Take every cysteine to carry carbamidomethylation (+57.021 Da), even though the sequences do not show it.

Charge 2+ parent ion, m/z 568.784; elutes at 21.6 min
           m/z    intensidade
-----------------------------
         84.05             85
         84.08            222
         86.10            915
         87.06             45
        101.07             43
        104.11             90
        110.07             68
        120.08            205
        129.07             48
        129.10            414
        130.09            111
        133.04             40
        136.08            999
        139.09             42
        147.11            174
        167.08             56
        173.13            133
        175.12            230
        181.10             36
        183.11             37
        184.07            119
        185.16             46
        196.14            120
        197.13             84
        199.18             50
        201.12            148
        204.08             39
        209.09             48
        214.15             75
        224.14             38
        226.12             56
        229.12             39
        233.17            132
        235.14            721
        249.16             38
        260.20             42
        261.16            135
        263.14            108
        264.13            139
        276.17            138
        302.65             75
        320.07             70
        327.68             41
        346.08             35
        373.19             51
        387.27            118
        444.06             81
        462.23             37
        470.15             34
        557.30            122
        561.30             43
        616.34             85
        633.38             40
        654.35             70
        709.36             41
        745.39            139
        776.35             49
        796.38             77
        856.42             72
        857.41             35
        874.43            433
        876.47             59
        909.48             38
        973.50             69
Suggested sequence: YVEENDLVR
Assignment confidence: very strong
Next best: none close
Modified residues: none; Chemical formula: C49H77N13O18; Share of listed intensity explained: 52%; Bond coverage: 6 of 8; From protein: LUC7 (A0A068Y1K2); Position in protein: 229-237; Organism: Echinococcus multilocularis; Order not fixed by the main ion series: N5-D6, L7-V8
Peak assignments: 175.12 -> y1, 387.27 -> y3, 616.34 -> y5, 745.39 -> y6, 874.43 -> y7, 973.50 -> y8, 263.14 -> b2, 856.42 -> y7-H2O, 857.41 -> y7-NH3, 235.14 -> a2, 201.12 -> internal VE-CO, 229.12 -> internal VE, 84.05 -> imm. E-H2O, 86.10 -> imm. L/I, 87.06 -> imm. N, 136.08 -> imm. Y

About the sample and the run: Sample origin: Echinococcus multilocularis. For digestion, trypsin was used. Ion dissociation was performed by HCD.